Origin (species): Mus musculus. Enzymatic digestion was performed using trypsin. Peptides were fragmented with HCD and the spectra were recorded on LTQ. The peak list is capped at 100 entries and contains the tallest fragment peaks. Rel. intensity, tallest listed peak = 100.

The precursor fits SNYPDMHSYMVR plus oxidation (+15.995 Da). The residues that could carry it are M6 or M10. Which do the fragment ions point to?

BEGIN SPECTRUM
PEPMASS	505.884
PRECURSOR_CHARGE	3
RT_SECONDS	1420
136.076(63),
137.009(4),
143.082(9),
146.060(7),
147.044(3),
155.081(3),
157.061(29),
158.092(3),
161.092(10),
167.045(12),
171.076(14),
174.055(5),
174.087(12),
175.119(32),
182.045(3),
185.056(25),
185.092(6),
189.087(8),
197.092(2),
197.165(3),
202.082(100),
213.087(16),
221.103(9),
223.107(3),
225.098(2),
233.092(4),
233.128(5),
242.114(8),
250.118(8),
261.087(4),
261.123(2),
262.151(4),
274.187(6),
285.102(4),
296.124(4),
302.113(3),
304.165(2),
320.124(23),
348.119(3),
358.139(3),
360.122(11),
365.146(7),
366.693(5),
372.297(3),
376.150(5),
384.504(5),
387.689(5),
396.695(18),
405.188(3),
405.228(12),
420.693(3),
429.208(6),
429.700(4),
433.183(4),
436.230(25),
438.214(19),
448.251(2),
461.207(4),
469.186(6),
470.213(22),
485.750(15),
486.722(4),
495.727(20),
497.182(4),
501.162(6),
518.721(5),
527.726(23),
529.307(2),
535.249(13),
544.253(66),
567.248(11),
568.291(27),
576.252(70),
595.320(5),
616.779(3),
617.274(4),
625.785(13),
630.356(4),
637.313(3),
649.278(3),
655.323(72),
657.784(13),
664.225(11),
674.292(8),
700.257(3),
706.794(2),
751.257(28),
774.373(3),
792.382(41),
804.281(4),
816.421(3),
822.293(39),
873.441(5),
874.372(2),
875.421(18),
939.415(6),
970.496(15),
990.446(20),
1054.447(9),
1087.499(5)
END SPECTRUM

The modification must be on M6, not on M10, to fit y4 at 568.291, y5 at 655.323 and y6 at 792.382. The site is M6: SNYPDM(+15.99)HSYMVR.

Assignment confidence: almost certain
Peak labels: 175.119 y1; 274.187 y2; 405.228 y3; 568.291 y4; 655.323 y5; 792.382 y6; 396.695 y6++; 939.415 y7; 470.213 y7++; 1054.447 y8; 527.726 y8++; 576.252 y9++; 384.504 y9+++; 657.784 y10++; 202.082 b2; 365.146 b3; 158.092 y1-NH3; 637.313 y5-H2O; 774.373 y6-H2O; 387.689 y6-H2O++; 875.421 y7-CH4SO; 438.214 y7-CH4SO++; 461.207 y7-H2O++; 990.446 y8-CH4SO; 495.727 y8-CH4SO++; 518.721 y8-H2O++; 1087.499 y9-CH4SO; 544.253 y9-CH4SO++; 567.248 y9-H2O++; 625.785 y10-CH4SO++; 185.056 b2-NH3; 348.119 b3-NH3; 174.087 a2; 185.092 internal PD-CO; 213.087 internal PD; 225.098 internal HS; 233.128 internal YP-CO; 261.123 internal YP; 285.102 internal M(+15.99)H; 360.122 internal PDM(+15.99); 376.150 internal YPD; 497.182 internal PDM(+15.99)H; 136.076 immonium Y